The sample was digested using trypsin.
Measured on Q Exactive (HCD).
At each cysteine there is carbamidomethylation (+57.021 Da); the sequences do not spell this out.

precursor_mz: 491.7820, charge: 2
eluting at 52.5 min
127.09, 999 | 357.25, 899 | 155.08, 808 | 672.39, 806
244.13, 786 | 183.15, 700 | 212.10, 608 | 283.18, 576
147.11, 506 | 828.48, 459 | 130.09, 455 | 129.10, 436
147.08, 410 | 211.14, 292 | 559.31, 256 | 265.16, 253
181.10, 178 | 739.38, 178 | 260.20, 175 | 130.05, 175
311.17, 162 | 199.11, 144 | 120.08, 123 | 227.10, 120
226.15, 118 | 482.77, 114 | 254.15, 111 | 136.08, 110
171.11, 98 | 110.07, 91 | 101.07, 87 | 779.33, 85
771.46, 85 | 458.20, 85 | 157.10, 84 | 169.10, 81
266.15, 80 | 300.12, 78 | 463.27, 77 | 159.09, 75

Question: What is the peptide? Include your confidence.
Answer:
#1 GPGVLSDPIK (99%)

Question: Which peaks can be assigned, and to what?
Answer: 127.09 -> a2 | 129.10 -> y1-H2O | 130.09 -> y1-NH3 | 147.11 -> y1 | 155.08 -> b2 | 157.10 -> int GV | 183.15 -> int PI-CO | 211.14 -> int PI | 212.10 -> b3 | 254.15 -> int PGV | 260.20 -> y2 | 283.18 -> a4 | 300.12 -> int SDP | 311.17 -> b4 | 357.25 -> y3 | 463.27 -> y9++ | 482.77 -> precursor-H2O++ | 559.31 -> y5 | 672.39 -> y6 | 771.46 -> y7 | 828.48 -> y8

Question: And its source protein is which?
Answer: Uncharacterized protein (Bma-dig-1, A0A4E9F4E4), residues 1376 to 1385.

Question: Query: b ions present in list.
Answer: b2, b3 and b4.

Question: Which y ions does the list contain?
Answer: y1, y2, y3, y5, y6, y7, y8 and y9.